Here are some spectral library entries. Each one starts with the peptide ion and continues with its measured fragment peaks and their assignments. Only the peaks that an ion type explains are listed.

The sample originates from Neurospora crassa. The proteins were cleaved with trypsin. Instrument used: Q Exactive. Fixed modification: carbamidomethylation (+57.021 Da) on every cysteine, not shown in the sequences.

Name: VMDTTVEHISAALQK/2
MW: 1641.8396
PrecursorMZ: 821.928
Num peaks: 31
101.072 25 immonium Q
104.053 27 immonium M
110.072 33 immonium H
129.103 56 y1-H2O
130.087 39 y1-NH3
147.113 41 y1
201.124 15 internal TV
203.121 100 a2
217.083 15 internal DT
230.114 16 internal SAA
231.116 38 b2
242.151 13 internal LQ
247.075 16 internal MD
257.161 47 y2-H2O
258.145 75 y2-NH3
267.110 15 internal EH
275.172 29 y2
343.199 14 internal ISAA
346.144 29 b3
366.177 12 internal VEH
388.256 22 y3
459.293 23 y4
530.232 24 b5-H2O
530.330 15 y5
617.363 56 y6
730.448 30 y7
867.505 35 y8
913.411 28 b8
996.551 37 y9
1026.492 23 b9
1255.596 19 b12
Confidence: secure, 99%

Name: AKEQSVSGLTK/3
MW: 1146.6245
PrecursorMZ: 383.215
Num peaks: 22
101.072 3 immonium Q
102.055 10 immonium E
116.072 2 y2-NH3++
129.102 100 y1-H2O
130.087 24 y1-NH3
147.113 24 y1
183.114 4 b2-NH3
200.140 10 b2
230.151 9 y2-H2O
240.135 5 internal SGL-H2O
248.160 40 y2
258.145 14 internal SGL
311.172 4 b3-H2O
329.183 3 b3
357.216 3 internal VSGL
359.191 4 internal SGLT
361.243 5 y3
418.266 13 y4
487.286 4 y5-H2O
505.299 57 y5
526.264 4 b5-H2O
544.274 4 b5
Confidence: secure, 99%

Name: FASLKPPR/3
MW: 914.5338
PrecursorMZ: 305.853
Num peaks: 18
112.087 3 immonium R-NH3
120.081 100 immonium F
131.082 1 internal AS-CO
158.093 19 y1-NH3
159.077 1 internal AS
175.119 20 y1
191.118 4 a2
219.113 2 b2
242.186 1 internal LK
249.164 1 y4++
255.146 1 y2-NH3
272.172 5 y2
288.133 3 b3-H2O
351.217 2 y3-H2O
352.197 2 y3-NH3
369.225 20 y3
497.320 6 y4
610.400 1 y5
Confidence: secure, 99%

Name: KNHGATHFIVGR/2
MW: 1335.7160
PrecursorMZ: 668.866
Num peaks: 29
110.072 59 immonium H
112.087 5 immonium R-NH3
175.119 55 y1
195.088 16 internal HG
226.119 15 b2-NH3
232.141 18 y2
243.146 7 b2
252.110 25 internal NH
266.124 5 internal HGA
314.182 5 y3-NH3
331.210 17 y3
362.194 9 b3-H2O
363.180 14 b3-NH3
380.202 12 b3
444.291 14 y4
447.223 6 b8++
479.266 7 y9++
538.790 7 y10-H2O++
547.796 45 y10++
591.362 31 y5
596.301 6 y11-NH3++
604.815 14 y11++
660.349 24 p-NH3++
728.416 24 y6
829.470 33 y7
900.503 35 y8
957.528 100 y9
1094.591 33 y10
1208.616 5 y11
Confidence: secure, 99%

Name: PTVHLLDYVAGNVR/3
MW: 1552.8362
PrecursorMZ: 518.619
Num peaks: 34
110.072 22 immonium H
136.076 59 immonium Y
158.093 4 y1-NH3
171.113 5 a2
172.072 6 internal GN
175.119 19 y1
199.108 4 b2
201.124 9 internal TV
218.121 3 b4++
223.156 4 internal HL-CO
229.119 4 internal LD
237.135 4 internal VH
243.109 8 internal AGN
251.150 12 internal HL
257.161 4 y2-NH3
338.182 5 internal TVH
371.204 4 y3-NH3
388.231 4 y3
388.719 24 b7++
407.241 7 a4
428.224 4 y4-NH3
435.235 26 b4
445.253 36 y4
451.266 4 internal TVHL
479.263 13 internal HLLD
499.262 6 y5-NH3
516.290 100 y5
520.326 6 a5
548.321 14 b5
615.359 23 y6
776.431 27 b7
778.421 12 y7
893.448 9 y8
939.495 6 b8
Confidence: secure, 99%